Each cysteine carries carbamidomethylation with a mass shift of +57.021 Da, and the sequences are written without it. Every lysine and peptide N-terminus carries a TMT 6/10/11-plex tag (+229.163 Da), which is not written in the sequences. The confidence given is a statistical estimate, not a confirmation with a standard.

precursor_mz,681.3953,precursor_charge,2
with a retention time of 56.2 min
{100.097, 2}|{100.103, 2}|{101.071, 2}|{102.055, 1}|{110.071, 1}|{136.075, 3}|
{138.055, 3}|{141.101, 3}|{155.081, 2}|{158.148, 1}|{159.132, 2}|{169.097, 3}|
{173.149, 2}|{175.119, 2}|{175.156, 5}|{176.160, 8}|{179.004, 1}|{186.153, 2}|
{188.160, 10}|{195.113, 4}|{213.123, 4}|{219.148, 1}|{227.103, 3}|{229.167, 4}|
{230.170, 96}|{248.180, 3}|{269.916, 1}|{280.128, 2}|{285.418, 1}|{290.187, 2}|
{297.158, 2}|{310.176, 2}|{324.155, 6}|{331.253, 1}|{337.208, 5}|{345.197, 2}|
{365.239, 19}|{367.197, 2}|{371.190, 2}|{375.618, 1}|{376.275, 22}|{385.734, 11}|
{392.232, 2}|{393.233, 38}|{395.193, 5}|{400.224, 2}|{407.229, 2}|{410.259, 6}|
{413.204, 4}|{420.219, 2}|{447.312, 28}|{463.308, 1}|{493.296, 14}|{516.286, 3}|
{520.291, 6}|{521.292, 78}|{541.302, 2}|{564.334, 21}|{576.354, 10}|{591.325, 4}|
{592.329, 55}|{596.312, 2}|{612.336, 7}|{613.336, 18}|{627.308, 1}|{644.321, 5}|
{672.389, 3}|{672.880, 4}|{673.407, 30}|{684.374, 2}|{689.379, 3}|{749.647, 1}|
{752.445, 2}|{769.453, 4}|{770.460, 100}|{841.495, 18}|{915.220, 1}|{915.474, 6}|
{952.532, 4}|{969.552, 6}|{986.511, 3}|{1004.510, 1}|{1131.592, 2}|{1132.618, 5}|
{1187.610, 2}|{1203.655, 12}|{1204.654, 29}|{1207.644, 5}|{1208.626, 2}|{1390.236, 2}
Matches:
- YQAPPEAK | 99%
Chemical formula: C57[13C]8H102N12[15N]2O17
Precursor mass error: +0.3 ppm
Intensity explained: 74%
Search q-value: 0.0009
From protein: Secretoglobin family 1A member 1 (LOC102150542, A0A3Q2HLK8)
Residues: 49-56
Neutral mass: 1360.776 Da
Matched peaks: 376.275 is y1 +K, 447.312 is y2 +A, 576.354 is y3 +E, 673.407 is y4 +P, 337.208 is y4²⁺, 770.460 is y5 +P, 385.734 is y5²⁺, 841.495 is y6 +A, 969.552 is y7 +Q, 393.233 is b1 +Y, 521.292 is b2 +Q, 592.329 is b3 +A, 689.379 is b4 +P, 915.474 is b6 +PE, 986.511 is b7 +A, 752.445 is y5-H2O, 952.532 is y7-NH3, 365.239 is a1, 493.296 is a2, 564.334 is a3, 672.389 is prec-H2O²⁺, 672.880 is prec-NH3²⁺, 141.101 is internal-AP-CO, 169.097 is internal-AP, 195.113 is internal-PP, 227.103 is internal-PE, 297.158 is internal-QAP, 324.155 is internal-PPE, 395.193 is internal-APPE, 101.071 is imm Q, 102.055 is imm E, 136.075 is imm Y, 230.170 is cleaved tag

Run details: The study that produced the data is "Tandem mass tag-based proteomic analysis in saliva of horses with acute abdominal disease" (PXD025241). Derived from Equus caballus. Recorded for this sample: material: saliva; mixed conditions: acute abdominal disease and healthy horses with pooled internal standard. Peptides were generated by digestion with trypsin. Tandem mass spectra were obtained on Q Exactive Plus.